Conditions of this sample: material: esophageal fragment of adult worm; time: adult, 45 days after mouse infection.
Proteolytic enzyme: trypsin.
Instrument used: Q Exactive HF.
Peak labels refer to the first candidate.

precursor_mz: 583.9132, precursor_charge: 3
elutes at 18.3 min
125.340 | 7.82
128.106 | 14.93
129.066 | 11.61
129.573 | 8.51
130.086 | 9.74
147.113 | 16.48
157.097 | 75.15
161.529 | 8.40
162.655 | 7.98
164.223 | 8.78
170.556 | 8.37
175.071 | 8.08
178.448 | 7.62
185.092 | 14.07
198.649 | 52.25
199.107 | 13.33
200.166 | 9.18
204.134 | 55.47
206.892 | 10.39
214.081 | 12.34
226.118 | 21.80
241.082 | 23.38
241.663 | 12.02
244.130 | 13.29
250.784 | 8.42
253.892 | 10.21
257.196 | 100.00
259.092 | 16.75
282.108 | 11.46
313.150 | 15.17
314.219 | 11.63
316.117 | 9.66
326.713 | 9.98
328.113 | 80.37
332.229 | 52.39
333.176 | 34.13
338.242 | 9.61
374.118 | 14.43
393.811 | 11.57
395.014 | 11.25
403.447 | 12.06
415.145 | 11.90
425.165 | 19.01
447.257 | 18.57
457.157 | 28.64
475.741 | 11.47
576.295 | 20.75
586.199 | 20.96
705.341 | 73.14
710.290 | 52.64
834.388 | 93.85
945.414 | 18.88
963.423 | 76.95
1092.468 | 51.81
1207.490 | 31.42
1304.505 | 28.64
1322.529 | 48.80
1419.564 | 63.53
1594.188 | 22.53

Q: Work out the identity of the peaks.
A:
mz,ion
147.113,y1+
204.134,y2+
332.229,y3+
447.257,y4+
576.295,y5+
705.341,y6+
834.388,y7+
963.423,y8+
1092.468,y9+
1207.490,y10+
1322.529,y11+
1419.564,y12+
710.290,y12++
157.097,b2+
244.130,b3+
130.086,y1-NH3+
314.219,y3-H2O+
945.414,y8-H2O+
1304.505,y11-H2O+
226.118,b3-H2O+
313.150,b4-H2O+
175.071,internal-SS
185.092,internal-SP
241.082,internal-EE-H2O
259.092,internal-EE
328.113,internal-PDD
374.118,internal-DEE
415.145,internal-SPDD
457.157,internal-PDDE
586.199,internal-PDDEE

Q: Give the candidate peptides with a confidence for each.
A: VGSSPDDEEEEEDKGK
Chance of being right: 99%

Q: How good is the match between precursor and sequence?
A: The calculated m/z is 583.9148, so the error is -2.7 ppm.

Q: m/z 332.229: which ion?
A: The signal at m/z 332.229 corresponds to y3+, namely the last 3 residues (KGK), charge 1+.

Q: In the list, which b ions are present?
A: b2 and b3.